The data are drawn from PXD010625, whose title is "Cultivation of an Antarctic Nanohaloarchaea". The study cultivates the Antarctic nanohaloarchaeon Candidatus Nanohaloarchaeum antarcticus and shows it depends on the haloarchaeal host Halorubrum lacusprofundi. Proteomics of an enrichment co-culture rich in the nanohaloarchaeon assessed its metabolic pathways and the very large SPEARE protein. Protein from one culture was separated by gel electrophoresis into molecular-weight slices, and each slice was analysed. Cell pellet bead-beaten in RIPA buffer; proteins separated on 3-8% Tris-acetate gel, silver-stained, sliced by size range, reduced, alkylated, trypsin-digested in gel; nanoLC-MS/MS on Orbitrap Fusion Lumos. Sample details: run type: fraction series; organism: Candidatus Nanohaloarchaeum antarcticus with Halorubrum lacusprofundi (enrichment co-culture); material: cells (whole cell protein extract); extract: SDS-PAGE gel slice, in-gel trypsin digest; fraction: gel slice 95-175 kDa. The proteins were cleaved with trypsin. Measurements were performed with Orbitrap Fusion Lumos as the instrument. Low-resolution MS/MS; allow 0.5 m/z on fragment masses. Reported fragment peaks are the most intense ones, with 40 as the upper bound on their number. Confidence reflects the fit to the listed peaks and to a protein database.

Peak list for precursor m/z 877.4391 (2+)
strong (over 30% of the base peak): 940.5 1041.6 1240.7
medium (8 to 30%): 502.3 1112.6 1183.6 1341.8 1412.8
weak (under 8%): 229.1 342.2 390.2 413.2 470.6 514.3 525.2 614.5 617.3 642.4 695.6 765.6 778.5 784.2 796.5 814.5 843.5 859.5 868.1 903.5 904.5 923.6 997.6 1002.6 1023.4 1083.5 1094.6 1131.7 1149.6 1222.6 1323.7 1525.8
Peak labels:
y(4)	502.3
y(5) +D	617.3
y(7) +PE	843.5
y(8) +P	940.5
y(9) +T	1041.6
y(10) +A	1112.6
y(11) +A	1183.6
y(12) +G	1240.7
y(13) +T	1341.8
y(14) +A	1412.8
y(15) +I	1525.8
b(2) +VE	229.1
b(3) +I	342.2
b(4) +A	413.2
b(5) +T	514.3
b(7) +GA	642.4
b(9) +AT	814.5
y(8)-17	923.6
y(9)-18	1023.4
y(10)-18	1094.6
y(12)-18	1222.6
y(13)-18	1323.7
b(9)-18	796.5
a(7)	614.5
Matches: {"VEIATGAATPPEDQAQR": "99%"}
Modified residues: none; Monoisotopic mass: 1752.8642 Da; Matched intensity: 83%; Cleavages seen: 11 of 16; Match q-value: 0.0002; Order not shown by the fragments: V1-E2, P11-E12, Q14-R17